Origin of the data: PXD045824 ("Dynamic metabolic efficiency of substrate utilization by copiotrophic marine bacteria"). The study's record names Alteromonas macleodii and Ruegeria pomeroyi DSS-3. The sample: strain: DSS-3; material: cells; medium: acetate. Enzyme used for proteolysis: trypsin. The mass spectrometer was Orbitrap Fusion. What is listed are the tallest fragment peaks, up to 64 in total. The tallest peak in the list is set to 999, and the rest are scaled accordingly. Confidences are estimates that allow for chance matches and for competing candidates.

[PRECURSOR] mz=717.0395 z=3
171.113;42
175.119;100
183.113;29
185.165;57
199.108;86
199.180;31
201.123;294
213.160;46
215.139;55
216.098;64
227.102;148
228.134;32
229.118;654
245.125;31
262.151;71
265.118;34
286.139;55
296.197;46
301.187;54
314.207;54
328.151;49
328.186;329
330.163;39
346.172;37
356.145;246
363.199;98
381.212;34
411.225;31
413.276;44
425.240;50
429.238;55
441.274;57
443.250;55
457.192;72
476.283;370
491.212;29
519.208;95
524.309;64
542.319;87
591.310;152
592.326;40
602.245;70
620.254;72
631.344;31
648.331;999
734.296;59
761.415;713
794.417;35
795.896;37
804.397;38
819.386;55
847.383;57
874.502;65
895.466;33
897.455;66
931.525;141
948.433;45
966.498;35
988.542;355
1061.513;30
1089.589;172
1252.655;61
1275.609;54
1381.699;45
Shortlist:
* VEVITPEEYTGGIIGDLTSR (99%)
Modified residues: none | Elemental formula: C94H153N23O34 | Monoisotopic mass: 2148.0950 Da | Error: +0.8 ppm | Bonds covered: 17 of 19 | Taxon: Ruegeria pomeroyi
Annotated peaks:
175.119,y1 +R
262.151,y2 +S
363.199,y3 +T
476.283,y4 +L
591.310,y5 +D
648.331,y6 +G
761.415,y7 +I
381.212,y7 2+
874.502,y8 +I
931.525,y9 +G
988.542,y10 +G
1089.589,y11 +T
1252.655,y12 +Y
1381.699,y13 +E
804.397,y15 2+ +PE
229.118,b2 +VE
328.186,b3 +V
441.274,b4 +I
542.319,b5 +T
897.455,b8 +PEE
1275.609,b12
245.125,y2-NH3
346.172,y3-NH3
429.238,y8-NH3 2+
524.309,b5-H2O
201.123,a2
413.276,a4
171.113,internal GI
185.165,internal VI-CO
199.108,internal TP
213.160,internal VI
215.139,internal IT
216.098,internal TGG
227.102,internal PE
228.134,internal GGI
265.118,internal YT
286.139,internal IGD
296.197,internal VIT-H2O
314.207,internal VIT
328.151,internal TPE
330.163,internal DLT
356.145,internal PEE
443.250,internal EVIT
457.192,internal TPEE
519.208,internal PEEY
620.254,internal PEEYT